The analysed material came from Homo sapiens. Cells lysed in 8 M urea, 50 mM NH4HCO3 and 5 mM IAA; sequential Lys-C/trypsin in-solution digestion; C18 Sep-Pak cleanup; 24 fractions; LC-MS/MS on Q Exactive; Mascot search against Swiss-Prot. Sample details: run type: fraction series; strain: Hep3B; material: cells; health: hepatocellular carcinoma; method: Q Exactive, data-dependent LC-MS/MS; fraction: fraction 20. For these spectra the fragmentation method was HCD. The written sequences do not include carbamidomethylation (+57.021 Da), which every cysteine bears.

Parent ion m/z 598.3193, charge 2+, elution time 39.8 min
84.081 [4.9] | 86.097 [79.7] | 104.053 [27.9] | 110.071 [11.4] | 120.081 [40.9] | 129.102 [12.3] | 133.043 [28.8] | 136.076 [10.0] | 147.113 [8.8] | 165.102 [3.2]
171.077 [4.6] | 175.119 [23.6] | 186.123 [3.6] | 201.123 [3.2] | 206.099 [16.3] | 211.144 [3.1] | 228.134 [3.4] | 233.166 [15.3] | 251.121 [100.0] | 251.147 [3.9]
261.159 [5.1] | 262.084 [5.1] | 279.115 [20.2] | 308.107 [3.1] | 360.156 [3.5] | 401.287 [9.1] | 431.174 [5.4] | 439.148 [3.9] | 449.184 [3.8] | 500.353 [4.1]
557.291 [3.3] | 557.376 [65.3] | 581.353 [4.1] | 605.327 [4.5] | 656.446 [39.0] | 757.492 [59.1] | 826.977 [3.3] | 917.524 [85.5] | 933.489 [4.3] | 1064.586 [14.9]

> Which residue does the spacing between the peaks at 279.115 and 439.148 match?
For a gap of 160.033, the match is cysteine (C) with carbamidomethylation, with residue mass 160.031.

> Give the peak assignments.
y1 +R (175.119); y3 +LL (401.287); y4 +V (500.353); y5 +G (557.376); y6 +V (656.446); y7 +T (757.492); y8 +C (917.524); y9 +F (1064.586); b2 +MF (279.115); b3 +C (439.148); a2 (251.121); int(TV) (201.123); int(CT) (262.084); int(FC) (308.107); imm. L/I (86.097); imm. M (104.053); imm. F (120.081); imm. C(cam) (133.043)

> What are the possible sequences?
MFCTVGVLLR
ID confidence: very strong, 99%

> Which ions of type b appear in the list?
b2 and b3.

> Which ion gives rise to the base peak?
m/z 251.121 is labelled a2, which refers to the first 2 residues (MF), charge 1+, minus CO.